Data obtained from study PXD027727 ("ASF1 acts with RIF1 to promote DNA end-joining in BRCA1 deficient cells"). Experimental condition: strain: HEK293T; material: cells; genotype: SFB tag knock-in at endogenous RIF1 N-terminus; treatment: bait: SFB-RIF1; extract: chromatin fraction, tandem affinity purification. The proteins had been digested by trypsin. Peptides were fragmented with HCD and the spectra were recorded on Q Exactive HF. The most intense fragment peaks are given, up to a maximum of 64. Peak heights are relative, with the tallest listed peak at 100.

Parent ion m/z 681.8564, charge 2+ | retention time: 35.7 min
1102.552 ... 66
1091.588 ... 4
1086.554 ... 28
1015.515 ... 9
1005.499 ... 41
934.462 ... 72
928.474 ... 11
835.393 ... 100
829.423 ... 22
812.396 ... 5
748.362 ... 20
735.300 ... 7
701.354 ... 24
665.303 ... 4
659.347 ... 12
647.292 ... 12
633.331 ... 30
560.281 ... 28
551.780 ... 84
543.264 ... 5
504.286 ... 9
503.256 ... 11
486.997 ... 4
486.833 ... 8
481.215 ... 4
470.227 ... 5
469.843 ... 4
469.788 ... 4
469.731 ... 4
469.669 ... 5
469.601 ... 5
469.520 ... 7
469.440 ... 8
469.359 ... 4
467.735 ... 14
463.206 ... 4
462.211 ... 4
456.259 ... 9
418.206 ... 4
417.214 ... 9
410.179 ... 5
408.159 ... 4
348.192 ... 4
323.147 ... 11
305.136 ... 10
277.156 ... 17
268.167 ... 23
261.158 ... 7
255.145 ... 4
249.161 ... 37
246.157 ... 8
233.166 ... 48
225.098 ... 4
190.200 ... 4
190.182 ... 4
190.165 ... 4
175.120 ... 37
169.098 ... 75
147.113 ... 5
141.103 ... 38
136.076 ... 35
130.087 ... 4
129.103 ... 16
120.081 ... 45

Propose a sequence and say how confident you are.
FLPAVSDENSKR, probability 99%

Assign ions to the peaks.
120.081 = F immonium | 141.103 = int(PA-CO) | 169.098 = int(PA) | 175.120 = y1 | 233.166 = a2 | 261.158 = b2 | 268.167 = int(PAV) | 467.735 = y8++ | 470.227 = int(PAVSD) | 503.256 = y9++ | 504.286 = y4 | 543.264 = y10-NH3++ | 551.780 = y10++ | 633.331 = y5 | 748.362 = y6 | 835.393 = y7 | 934.462 = y8 | 1005.499 = y9 | 1102.552 = y10
Another precursor seems to contribute: YIASVQGSTPSPR [z=2] - 277.156 = b2 | 348.192 = b3 | 456.259 = y4 | 829.423 = y8 | 1015.515 = y10 | 1086.554 = y11